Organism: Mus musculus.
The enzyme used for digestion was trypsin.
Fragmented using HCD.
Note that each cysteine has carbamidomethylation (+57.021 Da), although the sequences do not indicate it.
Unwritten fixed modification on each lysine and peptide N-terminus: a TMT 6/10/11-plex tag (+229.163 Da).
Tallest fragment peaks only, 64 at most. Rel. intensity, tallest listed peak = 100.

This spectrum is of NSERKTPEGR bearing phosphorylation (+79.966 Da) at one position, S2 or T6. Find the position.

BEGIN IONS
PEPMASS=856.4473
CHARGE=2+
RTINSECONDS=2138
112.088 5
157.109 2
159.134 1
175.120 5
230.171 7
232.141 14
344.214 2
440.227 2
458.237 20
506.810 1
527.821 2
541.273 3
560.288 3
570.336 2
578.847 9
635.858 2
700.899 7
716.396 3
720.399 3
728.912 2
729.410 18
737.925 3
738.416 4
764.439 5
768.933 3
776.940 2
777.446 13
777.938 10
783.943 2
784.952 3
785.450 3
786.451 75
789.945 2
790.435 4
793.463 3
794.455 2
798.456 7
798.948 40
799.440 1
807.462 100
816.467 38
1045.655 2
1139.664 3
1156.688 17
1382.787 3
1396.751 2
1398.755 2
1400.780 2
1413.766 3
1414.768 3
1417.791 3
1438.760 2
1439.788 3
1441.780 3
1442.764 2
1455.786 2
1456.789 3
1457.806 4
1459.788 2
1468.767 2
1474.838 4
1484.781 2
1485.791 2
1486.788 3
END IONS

T6 carries the modification: NSERKT(ph)PEGR. Putting the modification on T6 matches b3+ at 560.288 and b4+ at 716.396; putting it on S2 does not.

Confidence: confident
Matched peaks: 807.462 (precursor-H3PO4++); 458.237 (y4+); 1156.688 (b6-H3PO4+); 232.141 (y2+); 578.847 (b6-H3PO4++); 230.171 (tag ion); 175.120 (y1+); 112.088 (imm R-NH3); 560.288 (b3+); 716.396 (b4+); 541.273 (y5-H3PO4+); 1382.787 (b8-H3PO4+); 720.399 (b9-H3PO4++); 440.227 (y4-H2O+); 157.109 (y1-H2O+); 344.214 (b1+); 635.858 (y9-H3PO4++); 527.821 (y7-H3PO4++)